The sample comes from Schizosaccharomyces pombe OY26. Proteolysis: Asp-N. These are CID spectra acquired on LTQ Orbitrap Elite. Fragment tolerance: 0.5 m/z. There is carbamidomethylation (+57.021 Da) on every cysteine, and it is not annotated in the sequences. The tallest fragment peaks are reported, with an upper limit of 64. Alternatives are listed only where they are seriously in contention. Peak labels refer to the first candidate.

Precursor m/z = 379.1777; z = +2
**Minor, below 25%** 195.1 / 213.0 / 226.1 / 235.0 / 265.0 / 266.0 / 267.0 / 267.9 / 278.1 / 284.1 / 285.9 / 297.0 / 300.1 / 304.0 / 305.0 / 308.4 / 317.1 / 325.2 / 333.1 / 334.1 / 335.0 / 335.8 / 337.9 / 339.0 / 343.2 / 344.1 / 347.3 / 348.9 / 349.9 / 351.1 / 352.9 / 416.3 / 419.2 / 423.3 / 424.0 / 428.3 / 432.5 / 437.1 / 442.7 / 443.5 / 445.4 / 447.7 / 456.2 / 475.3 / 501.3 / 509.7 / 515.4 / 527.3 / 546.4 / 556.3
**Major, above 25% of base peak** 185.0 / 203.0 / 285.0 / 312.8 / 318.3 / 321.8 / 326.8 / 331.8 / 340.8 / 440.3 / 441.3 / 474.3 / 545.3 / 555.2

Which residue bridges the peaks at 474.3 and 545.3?
gap=71.0; residue=alanine (A); residue mass=71.0

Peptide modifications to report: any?
No, nothing to report.

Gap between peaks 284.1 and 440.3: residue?
A difference of 156.2 is observed; it matches arginine (R), residue mass 156.1.

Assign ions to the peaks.
y2 +PS 203.0 | y4 +RD 474.3 | y5 +A 545.3 | y6(2+) +P 321.8 | b2 +DP 213.0 | b3 +A 284.1 | b4 +R 440.3 | b5 +D 555.2 | y3-18 300.1 | y4-18 456.2 | b2-18 195.1 | a2 185.0 | y4 13C 475.3 | y5 13C 546.4 | b5 13C 556.3

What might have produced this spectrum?
DPARDPS (0.99)

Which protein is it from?
Probable RNA-binding protein sce3 (sce3, O14369), residues 211 to 217.